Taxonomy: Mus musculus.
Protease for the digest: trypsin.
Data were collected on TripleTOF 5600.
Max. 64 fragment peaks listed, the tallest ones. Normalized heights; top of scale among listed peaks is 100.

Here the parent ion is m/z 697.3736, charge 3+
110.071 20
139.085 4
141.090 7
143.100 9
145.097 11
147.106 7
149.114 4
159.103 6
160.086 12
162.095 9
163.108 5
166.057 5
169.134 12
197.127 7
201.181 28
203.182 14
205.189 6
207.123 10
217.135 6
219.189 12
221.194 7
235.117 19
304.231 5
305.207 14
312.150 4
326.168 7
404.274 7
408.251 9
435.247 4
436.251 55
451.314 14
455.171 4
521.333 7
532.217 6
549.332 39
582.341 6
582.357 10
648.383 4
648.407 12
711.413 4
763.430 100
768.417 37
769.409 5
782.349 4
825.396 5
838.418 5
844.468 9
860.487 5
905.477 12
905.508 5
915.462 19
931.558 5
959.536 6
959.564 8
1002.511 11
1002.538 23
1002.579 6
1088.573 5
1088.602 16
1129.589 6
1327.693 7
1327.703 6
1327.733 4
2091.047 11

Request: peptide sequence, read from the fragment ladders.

Precursor record: m/z 697.3736 | charge 3+ | neutral mass 2089.099 Da.

y ladder, read from the C-terminal end, beginning with water plus a proton (19.018):
y1 451.314: +432.296 = K(+304.21)
y2 582.357: +131.043 = M
y3 711.413: +129.056 = E
y4 768.417: +57.004 = G
y5 905.477: +137.060 = H
y6 1002.538: +97.061 = P
y 1327.703: +325.165 = a gap of unknown composition
Whole peptide (MH+) minus the last y ion: 762.40 = a gap of unknown composition

b ladder from the N-terminus, baseline proton = 1.007:
b1 436.251: +435.244 = M with the terminal +304.21
b2 549.332: +113.081 = L/I
b3 648.407: +99.075 = V
b4 763.430: +115.023 = D
b5 860.487: +97.057 = P
b6 959.564: +99.077 = V
b7 1088.602: +129.038 = E

For the matched peptide, (itraq8)-MIVDPVEPHGEMK(itraq8), the calculated mass is 2089.116 Da. The masses do not tell L from I, so that choice is not read from the ladders.

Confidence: 0.99
Ion assignments: 451.314 = y1 | 582.357 = y2 | 711.413 = y3 | 768.417 = y4 | 905.477 = y5 | 1002.538 = y6 | 1327.703 = y9 | 436.251 = b1 | 549.332 = b2 | 648.407 = b3 | 763.430 = b4 | 860.487 = b5 | 959.564 = b6 | 1088.602 = b7 | 408.251 = a1 | 521.333 = a2 | 931.558 = a6 | 169.134 = PV-CO internal | 197.127 = PV internal | 207.123 = PH-CO internal | 235.117 = PH internal | 326.168 = PVE internal | 455.171 = HGEM internal | 110.071 = immonium H